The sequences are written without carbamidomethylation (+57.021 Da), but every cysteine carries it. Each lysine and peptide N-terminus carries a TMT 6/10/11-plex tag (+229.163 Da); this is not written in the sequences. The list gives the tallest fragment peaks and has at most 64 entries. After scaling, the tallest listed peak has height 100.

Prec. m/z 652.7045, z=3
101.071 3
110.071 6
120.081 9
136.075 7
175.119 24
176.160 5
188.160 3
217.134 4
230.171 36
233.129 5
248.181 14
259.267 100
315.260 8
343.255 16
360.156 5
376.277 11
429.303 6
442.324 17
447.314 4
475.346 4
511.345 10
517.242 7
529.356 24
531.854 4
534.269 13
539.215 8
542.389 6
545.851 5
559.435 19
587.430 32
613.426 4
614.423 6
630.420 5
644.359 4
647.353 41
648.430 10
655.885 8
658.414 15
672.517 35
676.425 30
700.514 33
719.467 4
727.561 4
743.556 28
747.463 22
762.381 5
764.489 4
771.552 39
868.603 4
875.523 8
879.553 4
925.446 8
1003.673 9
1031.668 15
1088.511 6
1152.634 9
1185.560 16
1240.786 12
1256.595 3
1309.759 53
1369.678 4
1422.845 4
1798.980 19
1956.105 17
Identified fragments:
y1	175.119
y4	534.269
y5	647.353
y6	762.381
y7	925.446
y8	1088.511
y9	1185.560
y10	1256.595
y11	1369.678
b1	587.430
b2	700.514
b3	771.552
b4	868.603
b5	1031.668
b7	1309.759
b8	1422.845
y4-NH3	517.242
a1	559.435
a2	672.517
a3	743.556
a5	1003.673
p	1956.105
int. PFD	360.156
int. PYYD	539.215
imm(F)	120.081
imm(Y)	136.075
cleaved tag	230.171
Suggested sequence: KLAPYYDLPFDR (confidence 99%)
Modifications: only the fixed ones | Theoretical neutral mass: 1955.0922 Da | Intensity explained: 53% | Bond coverage: 9 of 11 | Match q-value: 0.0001 | Precursor neutral mass: 1955.092 Da

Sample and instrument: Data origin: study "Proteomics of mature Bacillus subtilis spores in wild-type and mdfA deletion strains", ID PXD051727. The sample material stems from Bacillus subtilis PY79. The sample: strain: PY79; material: mature spores; extract: high pH reversed-phase peptide fraction; fraction: 6. Proteins were cut into peptides with trypsin. Spectra from Orbitrap Fusion.